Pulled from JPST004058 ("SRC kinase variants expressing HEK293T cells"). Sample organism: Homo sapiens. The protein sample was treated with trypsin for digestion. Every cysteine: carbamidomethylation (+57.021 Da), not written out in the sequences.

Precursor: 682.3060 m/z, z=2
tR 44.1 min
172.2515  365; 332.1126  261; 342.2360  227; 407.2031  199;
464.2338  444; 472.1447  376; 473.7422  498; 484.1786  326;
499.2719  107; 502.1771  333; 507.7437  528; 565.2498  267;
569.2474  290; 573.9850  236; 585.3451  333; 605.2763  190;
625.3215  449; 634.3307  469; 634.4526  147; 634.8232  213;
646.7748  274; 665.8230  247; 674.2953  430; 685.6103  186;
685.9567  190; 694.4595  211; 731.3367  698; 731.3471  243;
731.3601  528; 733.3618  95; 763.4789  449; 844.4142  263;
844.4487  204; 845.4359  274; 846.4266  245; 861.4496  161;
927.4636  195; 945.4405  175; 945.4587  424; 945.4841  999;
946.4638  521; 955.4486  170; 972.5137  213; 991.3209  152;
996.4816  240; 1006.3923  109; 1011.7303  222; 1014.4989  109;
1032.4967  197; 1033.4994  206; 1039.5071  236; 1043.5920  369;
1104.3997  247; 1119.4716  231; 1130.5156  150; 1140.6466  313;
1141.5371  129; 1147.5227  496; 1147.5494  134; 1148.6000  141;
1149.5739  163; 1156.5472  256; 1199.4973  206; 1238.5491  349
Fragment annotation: 731.3367 = y5, 844.4142 = y6, 945.4587 = y7, 1032.4967 = y8, 1147.5227 = y9, 332.1126 = b3, 991.3209 = b8, 1104.3997 = b9, 927.4636 = y7-H2O, 464.2338 = y7-H2O(2+), 1014.4989 = y8-H2O, 507.7437 = y8-H2O(2+), 1130.5156 = y9-NH3, 565.2498 = y9-H2O(2+), 502.1771 = b5-H2O, 1199.4973 = b10-H2O, 472.1447 = internal IY[Phospho]D, 1033.4994 = y8 M+1
First choice: SEDSTIY[Phospho]DLLK
Conf.: almost certain, 99%
Runners-up: none close
Modifications: phosphorylation on Y7; Elemental formula: C56H91N12O25P; Calculated mass: 1362.5956 Da; Explained intensity: 30%; Backbone bonds with an ion: 7 of 10; Protein match: Rho guanine nucleotide exchange factor 10 (ARHGEF10, O15013); Taxon: Homo sapiens; Residues the ladder does not order: S1-E2, Y7-D8, L10-K11